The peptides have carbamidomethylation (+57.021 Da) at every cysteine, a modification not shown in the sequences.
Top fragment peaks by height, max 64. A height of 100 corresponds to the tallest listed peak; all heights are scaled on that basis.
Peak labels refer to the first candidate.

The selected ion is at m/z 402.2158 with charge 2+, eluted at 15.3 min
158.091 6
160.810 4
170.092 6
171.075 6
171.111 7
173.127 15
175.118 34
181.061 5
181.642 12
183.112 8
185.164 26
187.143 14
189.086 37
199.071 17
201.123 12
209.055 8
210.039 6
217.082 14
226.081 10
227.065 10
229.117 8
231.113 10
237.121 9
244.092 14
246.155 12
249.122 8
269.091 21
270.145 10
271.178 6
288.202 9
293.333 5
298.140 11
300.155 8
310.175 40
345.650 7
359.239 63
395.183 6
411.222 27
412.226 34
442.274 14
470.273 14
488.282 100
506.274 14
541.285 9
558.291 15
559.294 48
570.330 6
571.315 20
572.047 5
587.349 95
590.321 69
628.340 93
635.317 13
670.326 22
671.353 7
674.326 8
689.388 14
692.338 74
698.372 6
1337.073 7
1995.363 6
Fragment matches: 175.12 is y1, 288.20 is y2, 359.24 is y3, 488.28 is y4, 587.35 is y5, 217.08 is b2, 158.09 is y1-NH3, 271.18 is y2-NH3, 470.27 is y4-H2O, 199.07 is b2-H2O, 298.14 is b3-H2O, 189.09 is a2
Best hit: DTVEALR
Chance of being right: 99%
PTMs: none
Chemical formula: C33H58N10O13
Matched intensity: 33%
Bond coverage: 5 of 6
Residues whose order the peaks leave open: D1-T2
Probably co-isolated: LGEM[Oxidation]IAR (2+, m/z 403.21): 171.11 is b2, 246.16 is y2, 300.16 is b3, 506.27 is y4, 635.32 is y5, 692.34 is y6

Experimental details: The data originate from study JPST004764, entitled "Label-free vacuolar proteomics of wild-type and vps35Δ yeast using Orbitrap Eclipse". The biological material was derived from Saccharomyces cerevisiae. enzyme=trypsin. Acquired on Orbitrap Eclipse with HCD.